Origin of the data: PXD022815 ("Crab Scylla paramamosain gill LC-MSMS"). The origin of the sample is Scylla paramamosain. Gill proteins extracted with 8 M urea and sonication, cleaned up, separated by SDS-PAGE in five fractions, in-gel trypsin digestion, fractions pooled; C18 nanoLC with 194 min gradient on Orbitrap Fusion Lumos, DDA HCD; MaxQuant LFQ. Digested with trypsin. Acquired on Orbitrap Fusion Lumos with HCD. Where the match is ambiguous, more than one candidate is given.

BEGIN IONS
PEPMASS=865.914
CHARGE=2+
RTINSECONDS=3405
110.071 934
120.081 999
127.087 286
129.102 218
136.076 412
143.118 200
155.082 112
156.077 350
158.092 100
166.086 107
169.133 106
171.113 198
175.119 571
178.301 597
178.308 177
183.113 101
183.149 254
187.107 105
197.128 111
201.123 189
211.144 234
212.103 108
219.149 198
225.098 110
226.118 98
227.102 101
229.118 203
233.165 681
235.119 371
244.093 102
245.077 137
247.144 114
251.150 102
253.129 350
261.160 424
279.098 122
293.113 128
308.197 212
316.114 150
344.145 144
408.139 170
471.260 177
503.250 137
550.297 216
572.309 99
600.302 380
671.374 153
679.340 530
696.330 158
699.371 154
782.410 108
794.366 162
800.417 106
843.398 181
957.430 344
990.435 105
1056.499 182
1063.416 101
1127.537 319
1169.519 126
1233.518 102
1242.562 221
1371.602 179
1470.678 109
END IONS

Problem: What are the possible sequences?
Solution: IFVEDAVYDEFVER
Confidence: 0.99

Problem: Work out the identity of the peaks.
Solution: 120.081 -> immonium F; 136.076 -> immonium Y; 158.092 -> y1-17; 175.119 -> y1; 233.165 -> a2; 261.160 -> b2; 316.114 -> EDA internal; 344.145 -> VED internal; 408.139 -> YDE internal; 471.260 -> b4-18; 550.297 -> y4; 679.340 -> y5; 794.366 -> y6; 957.430 -> y7; 1056.499 -> y8; 1127.537 -> y9; 1242.562 -> y10; 1371.602 -> y11; 1470.678 -> y12

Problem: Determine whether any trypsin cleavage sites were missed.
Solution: None were missed.

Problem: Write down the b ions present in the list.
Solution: b2.

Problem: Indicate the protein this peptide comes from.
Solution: aldehyde dehydrogenase (NAD(+)) (O3P69_009466, A0AAW0SVM7), residues 331 to 344.